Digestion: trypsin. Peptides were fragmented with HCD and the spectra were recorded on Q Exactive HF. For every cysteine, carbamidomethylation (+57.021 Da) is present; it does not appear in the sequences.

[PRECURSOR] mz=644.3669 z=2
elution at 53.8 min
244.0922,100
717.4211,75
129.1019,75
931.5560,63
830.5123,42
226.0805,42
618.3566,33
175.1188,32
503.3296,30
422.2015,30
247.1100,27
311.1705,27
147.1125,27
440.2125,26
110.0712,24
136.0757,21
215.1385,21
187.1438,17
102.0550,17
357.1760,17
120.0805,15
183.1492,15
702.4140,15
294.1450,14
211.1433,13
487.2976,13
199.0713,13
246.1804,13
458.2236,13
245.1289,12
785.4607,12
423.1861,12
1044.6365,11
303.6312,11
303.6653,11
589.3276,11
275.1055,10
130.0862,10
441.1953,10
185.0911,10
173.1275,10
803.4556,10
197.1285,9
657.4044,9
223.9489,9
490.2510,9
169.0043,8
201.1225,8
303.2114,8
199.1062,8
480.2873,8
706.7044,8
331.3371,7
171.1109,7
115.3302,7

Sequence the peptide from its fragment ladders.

The neutral mass is 1286.719 Da for the 2+ precursor at m/z 644.3669.

y series, read from the C-terminus, starting from water plus a proton (19.018):
y1 147.1125: +128.0947 = K
y2 303.2114: +156.0989 = R
y4 503.3296: +200.1182 = possibly L/I + S, or T + V (order not shown)
y5 618.3566: +115.0270 = D
y6 717.4211: +99.0645 = V
y7 830.5123: +113.0912 = L/I
y8 931.5560: +101.0437 = T
y9 1044.6365: +113.0805 = L/I
Step from the last y ion to MH+: 243.09 = possibly D + Q, or E + N, or G + W (order not shown)

Stepping through the b ions from the N-terminus, beginning from a proton (1.007):
b2 244.0922: +243.0849 = possibly D + Q, or E + N, or G + W (order not shown)
b3 357.1760: +113.0838 = L/I
b4 458.2236: +101.0476 = T

So far the sequence reads [243.0849 Da]LTLVD[200.1182 Da]RK, with masses in place of the unread parts. Read L as L or I.

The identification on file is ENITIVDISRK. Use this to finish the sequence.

243.0849 = EN (calculated 243.086)
200.1182 = IS (calculated 200.116)
Calculated mass 1286.719 Da; observed 1286.719 Da.

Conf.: 99%
Peak annotations: 102.0550 is a1 | 129.1019 is y1-H2O | 130.0862 is y1-NH3 | 147.1125 is y1 | 173.1275 is int. IS-CO | 187.1438 is int. IT-CO | 197.1285 is int. IT-H2O | 201.1225 is int. IS | 215.1385 is int. IT | 226.0805 is b2-H2O | 244.0922 is b2 | 303.2114 is y2 | 357.1760 is b3 | 440.2125 is b4-H2O | 441.1953 is b4-NH3 | 458.2236 is b4 | 503.3296 is y4 | 618.3566 is y5 | 717.4211 is y6 | 830.5123 is y7 | 931.5560 is y8 | 1044.6365 is y9